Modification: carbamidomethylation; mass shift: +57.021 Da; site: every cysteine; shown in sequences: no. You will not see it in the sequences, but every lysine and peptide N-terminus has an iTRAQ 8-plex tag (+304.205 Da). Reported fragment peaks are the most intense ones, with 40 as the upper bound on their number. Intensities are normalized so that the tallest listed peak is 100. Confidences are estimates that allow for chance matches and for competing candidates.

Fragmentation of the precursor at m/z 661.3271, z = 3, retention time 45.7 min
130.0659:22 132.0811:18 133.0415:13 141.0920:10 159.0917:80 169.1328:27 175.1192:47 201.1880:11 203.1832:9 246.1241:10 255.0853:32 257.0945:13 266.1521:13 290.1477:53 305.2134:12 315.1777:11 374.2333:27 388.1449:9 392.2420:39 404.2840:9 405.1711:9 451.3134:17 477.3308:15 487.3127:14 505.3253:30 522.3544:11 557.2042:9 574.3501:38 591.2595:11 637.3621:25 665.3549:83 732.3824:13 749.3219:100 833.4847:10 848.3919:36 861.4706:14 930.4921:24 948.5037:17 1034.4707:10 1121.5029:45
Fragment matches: [(175.1192, "y1"), (290.1477, "y2"), (405.1711, "y3"), (591.2595, "y4"), (749.3219, "y6"), (848.3919, "y7"), (1034.4707, "y8"), (1121.5029, "y9"), (392.2420, "b1"), (505.3253, "b2"), (665.3549, "b3"), (861.4706, "b5"), (948.5037, "b6"), (388.1449, "y3-NH3"), (487.3127, "b2-H2O"), (930.4921, "b6-H2O"), (477.3308, "a2"), (637.3621, "a3"), (833.4847, "a5"), (133.0415, "immonium C(cam)"), (159.0917, "immonium W"), (305.2134, "whole tag")]
Rank 1: SLCPVSWVSAWDDR (0.99)
PTMs: only the fixed ones | Molecular formula: C81[13C]7H132N23[15N]O26S | Calculated monoisotopic mass: 1980.9671 Da | Error: -3.8 ppm | Share of listed intensity explained: 70% | Bond coverage: 11 of 13 | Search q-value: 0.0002 | Protein's organism: Mus musculus

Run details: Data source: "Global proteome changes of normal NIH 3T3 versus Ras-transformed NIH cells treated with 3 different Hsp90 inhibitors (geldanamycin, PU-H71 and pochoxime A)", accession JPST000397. The sample was prepared from Mus musculus. Sample details: material: cultured fibroblast cells; time: 24 h treatment; medium: DMEM with 10% fetal bovine serum; mixed in run: normal NIH-3T3 and Ras-transformed NIH-3T3 cells treated with vehicle (DMSO), geldanamycin, PU-H71 or pochoxime A. Enzyme: trypsin. The spectra were recorded on TripleTOF 5600.